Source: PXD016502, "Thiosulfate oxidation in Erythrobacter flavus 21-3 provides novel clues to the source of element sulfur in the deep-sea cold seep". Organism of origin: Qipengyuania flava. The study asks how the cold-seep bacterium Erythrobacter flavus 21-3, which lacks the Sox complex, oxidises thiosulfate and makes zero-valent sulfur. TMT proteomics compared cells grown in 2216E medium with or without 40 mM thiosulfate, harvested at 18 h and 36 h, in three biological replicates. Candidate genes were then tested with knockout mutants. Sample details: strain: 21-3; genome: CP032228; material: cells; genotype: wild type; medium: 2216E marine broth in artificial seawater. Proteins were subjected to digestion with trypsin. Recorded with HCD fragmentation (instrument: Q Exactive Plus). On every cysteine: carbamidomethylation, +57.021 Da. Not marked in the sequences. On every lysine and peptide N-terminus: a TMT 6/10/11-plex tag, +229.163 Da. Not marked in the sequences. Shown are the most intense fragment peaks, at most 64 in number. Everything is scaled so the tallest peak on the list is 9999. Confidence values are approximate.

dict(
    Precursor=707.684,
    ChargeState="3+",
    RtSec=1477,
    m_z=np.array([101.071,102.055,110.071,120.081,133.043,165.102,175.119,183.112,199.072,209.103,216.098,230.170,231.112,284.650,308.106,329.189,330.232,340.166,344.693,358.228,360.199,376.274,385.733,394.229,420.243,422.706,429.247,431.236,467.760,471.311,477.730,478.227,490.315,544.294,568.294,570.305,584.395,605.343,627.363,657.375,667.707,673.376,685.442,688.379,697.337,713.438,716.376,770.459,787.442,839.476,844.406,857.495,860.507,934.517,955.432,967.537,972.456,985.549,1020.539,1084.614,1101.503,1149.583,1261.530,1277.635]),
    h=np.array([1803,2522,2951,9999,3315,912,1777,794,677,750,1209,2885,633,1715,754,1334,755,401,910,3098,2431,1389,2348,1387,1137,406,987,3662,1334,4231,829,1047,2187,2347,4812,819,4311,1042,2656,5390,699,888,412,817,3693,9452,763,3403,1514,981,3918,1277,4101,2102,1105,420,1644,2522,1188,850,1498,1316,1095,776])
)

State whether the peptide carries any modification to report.
No modification to report.

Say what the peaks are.
ion	m/z
y_1	175.119
y_3	360.199
y_4	431.236
y_5	568.294
y_5(2+)	284.650
y_6	697.337
y_7	844.406
y_7(2+)	422.706
y_8	972.456
y_9	1101.503
y_10	1261.530
b_1	358.228
b_2	471.311
b_3	584.395
b_4	713.438
b_5	860.507
b_6	1020.539
b_7	1149.583
b_8	1277.635
y_6-H2O(2+)	340.166
y_8-NH3	955.432
y_8-H2O(2+)	477.730
y_8-NH3(2+)	478.227
a_1	330.232
a_4	685.442
int. HA	209.103
int. FC	308.106
immonium Q	101.071
immonium E	102.055
immonium H	110.071
immonium F	120.081
immonium C(cam)	133.043
cleaved tag	230.170

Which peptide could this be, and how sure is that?
QILEFCEQFEHAGQR (99%)

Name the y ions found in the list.
y1, y3, y4, y5, y6, y7, y8, y9 and y10.

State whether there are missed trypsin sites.
No missed cleavages.

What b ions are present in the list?
b1, b2, b3, b4, b5, b6, b7 and b8.